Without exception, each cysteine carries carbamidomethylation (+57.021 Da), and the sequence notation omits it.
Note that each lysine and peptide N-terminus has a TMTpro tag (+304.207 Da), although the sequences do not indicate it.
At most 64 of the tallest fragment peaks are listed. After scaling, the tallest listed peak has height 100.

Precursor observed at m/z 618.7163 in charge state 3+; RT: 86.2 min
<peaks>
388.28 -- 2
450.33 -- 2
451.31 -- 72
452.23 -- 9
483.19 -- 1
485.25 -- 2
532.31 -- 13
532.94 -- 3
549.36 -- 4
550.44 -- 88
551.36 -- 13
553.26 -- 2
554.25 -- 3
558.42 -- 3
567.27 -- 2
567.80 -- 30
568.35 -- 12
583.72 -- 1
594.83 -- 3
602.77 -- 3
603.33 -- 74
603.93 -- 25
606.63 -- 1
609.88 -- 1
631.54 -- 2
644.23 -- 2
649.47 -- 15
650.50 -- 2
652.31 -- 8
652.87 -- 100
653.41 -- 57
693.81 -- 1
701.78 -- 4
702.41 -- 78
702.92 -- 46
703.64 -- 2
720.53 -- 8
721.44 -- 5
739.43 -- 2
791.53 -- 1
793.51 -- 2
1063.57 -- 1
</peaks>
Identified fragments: y1 at 451.31, b7 2+ or y2-H2O at 532.31, y8-H2O 2+ at 549.36, y2 at 550.44, y2 isotope at 551.36, y8 2+ at 558.42, b8 2+ at 567.80, b9 2+ at 603.33, y3 at 649.47, y3 isotope at 650.50, b3 at 652.31, b10 2+ at 652.87, b11 2+ or y11 2+ at 702.41, y4 at 720.53, b4 at 739.43, b7 at 1063.57
Peptide call: FTVSPNLAAVVK
Reliability: 99%
Mods: only the fixed ones | Theoretical neutral mass: 1853.1272 Da | Bond coverage: 7 of 11 | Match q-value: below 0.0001 | Order not fixed by the main ion series: F1-V3, P5-L7

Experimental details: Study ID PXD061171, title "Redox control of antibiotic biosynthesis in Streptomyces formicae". The sample originates from Streptomyces formicae. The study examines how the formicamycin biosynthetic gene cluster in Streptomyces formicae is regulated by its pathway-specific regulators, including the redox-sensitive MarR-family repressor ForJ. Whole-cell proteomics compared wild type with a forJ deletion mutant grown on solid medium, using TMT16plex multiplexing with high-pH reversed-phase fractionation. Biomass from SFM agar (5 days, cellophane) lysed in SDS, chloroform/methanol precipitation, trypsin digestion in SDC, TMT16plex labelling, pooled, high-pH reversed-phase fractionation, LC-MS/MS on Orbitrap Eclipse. Sample conditions: material: whole-cell biomass; medium: SFM agar; time: 5 days growth. The protease here was trypsin. The instrument was Orbitrap Eclipse, and the fragmentation method was CID. Fragment tolerance: 0.5 m/z.